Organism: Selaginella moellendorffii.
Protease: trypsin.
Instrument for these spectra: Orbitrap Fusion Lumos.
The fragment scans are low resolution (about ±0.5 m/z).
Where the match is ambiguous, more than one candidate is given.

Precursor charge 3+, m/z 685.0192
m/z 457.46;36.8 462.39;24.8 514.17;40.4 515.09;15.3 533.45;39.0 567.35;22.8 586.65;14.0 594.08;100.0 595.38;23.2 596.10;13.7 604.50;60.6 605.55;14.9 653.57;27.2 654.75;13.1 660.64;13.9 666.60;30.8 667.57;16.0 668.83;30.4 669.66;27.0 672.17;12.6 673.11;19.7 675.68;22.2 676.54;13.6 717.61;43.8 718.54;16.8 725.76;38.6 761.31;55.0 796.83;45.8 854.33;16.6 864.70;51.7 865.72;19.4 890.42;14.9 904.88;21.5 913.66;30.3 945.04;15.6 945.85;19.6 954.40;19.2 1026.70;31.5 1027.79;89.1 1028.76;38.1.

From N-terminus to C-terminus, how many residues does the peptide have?
18 residues in total.

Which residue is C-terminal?
K, that is, lysine.

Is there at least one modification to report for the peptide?
No.

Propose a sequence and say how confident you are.
NMKPEQNAIYFIAADTVK
ID confidence: high
Could also be: n/a

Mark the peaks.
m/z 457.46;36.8[b8^2+] 462.39;24.8[y4] 514.17;40.4[b9^2+] 515.09;15.3[?] 533.45;39.0[y5] 567.35;22.8[?] 586.65;14.0[b10-H2O^2+] 594.08;100.0[?] 595.38;23.2[b10^2+] 596.10;13.7[?] 604.50;60.6[y6] 605.55;14.9[y6 isotope] 653.57;27.2[?] 654.75;13.1[?] 660.64;13.9[?] 666.60;30.8[?] 667.57;16.0[?] 668.83;30.4[b11^2+] 669.66;27.0[?] 672.17;12.6[?] 673.11;19.7[?] 675.68;22.2[?] 676.54;13.6[?] 717.61;43.8[y7] 718.54;16.8[y7 isotope] 725.76;38.6[b12^2+] 761.31;55.0[b13^2+] 796.83;45.8[b14^2+] 854.33;16.6[b15^2+] 864.70;51.7[y8] 865.72;19.4[y8 isotope] 890.42;14.9[?] 904.88;21.5[y16^2+ or b16^2+] 913.66;30.3[b8] 945.04;15.6[?] 945.85;19.6[?] 954.40;19.2[b17^2+] 1026.70;31.5[b9] 1027.79;89.1[y9] 1028.76;38.1[y9 isotope].

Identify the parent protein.
Uncharacterized protein CR88-2 (CR88-2, D8TAK0), residues 555 to 572 (not unique: other genes encoding it, 1).

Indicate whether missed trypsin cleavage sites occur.
No, none.